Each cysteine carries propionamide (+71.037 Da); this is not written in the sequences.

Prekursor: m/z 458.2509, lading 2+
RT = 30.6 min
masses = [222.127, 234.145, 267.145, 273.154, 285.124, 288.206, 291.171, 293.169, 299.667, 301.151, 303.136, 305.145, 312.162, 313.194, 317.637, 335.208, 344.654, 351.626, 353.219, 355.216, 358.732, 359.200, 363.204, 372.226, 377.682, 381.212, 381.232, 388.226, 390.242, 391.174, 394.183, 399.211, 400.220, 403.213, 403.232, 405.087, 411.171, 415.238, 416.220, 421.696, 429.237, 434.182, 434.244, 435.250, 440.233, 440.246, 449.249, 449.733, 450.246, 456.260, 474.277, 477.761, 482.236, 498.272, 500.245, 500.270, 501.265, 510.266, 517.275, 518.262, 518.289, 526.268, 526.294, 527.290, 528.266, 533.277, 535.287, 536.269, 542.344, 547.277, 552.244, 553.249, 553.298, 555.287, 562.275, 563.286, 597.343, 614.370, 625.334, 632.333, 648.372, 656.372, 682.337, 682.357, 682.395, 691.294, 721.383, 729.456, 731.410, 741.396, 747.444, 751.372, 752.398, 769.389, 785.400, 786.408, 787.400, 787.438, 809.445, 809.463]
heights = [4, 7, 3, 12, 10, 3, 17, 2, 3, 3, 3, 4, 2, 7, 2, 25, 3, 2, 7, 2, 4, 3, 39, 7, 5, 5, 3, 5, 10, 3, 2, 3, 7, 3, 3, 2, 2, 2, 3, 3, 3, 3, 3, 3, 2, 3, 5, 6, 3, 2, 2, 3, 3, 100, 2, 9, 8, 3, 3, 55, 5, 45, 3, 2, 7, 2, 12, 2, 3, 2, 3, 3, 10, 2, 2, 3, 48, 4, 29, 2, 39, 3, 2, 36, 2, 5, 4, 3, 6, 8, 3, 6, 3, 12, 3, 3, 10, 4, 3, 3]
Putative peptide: EWLPVGSK
Reliability: 65%
Peak identities:
498.27 → a4
597.34 → a5
526.27 → b4
682.36 → b6
625.33 → b5
291.17 → y3
273.15 → y3-H2O
769.39 → b7
741.40 → a7
372.23 → y4-H2O
234.15 → y2
449.25 → prec-H2O^2

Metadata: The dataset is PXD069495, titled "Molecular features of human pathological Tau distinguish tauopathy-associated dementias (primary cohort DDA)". Species: Homo sapiens. The sample: material: cerebral cortex; clinical group: chronic traumatic encephalopathy; extract: sarkosyl-insoluble fraction. The protease used was trypsin. Run on timsTOF Pro.